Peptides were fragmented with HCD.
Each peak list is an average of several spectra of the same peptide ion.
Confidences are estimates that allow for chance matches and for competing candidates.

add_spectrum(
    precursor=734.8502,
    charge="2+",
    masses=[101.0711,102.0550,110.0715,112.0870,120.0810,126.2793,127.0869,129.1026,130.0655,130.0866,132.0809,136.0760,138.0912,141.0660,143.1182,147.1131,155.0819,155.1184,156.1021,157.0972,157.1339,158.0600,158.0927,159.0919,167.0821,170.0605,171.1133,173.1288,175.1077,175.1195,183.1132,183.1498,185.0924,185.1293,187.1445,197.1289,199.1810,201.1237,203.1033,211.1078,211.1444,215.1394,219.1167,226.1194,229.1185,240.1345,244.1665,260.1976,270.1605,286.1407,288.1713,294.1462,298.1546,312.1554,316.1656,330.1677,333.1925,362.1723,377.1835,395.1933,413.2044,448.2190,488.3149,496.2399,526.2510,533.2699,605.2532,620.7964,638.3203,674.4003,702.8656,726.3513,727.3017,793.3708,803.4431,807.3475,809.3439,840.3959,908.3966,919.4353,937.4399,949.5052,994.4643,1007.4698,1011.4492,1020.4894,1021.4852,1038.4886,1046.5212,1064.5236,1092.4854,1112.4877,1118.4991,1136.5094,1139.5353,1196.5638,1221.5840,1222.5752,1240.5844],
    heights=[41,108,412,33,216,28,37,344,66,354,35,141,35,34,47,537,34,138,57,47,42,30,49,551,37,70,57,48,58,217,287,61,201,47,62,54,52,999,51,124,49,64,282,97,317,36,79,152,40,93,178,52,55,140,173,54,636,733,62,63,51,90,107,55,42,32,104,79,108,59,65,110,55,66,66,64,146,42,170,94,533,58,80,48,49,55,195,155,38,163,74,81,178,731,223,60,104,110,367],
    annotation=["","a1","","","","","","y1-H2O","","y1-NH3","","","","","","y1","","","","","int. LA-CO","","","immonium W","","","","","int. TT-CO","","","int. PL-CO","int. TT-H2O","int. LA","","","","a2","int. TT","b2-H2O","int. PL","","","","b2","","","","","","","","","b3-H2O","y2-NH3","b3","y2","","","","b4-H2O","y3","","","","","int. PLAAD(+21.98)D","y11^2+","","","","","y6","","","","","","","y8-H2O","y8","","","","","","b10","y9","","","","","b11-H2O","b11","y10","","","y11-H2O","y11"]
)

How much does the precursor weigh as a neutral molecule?
1467.686 Da [(m/z − 1.00728) × 2].

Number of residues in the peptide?
It contains 13 residues.

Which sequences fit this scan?
EVTTTPLAADDWK with a sodium ion in place of a proton (+21.982 Da); the site is not settled (confidence 99%)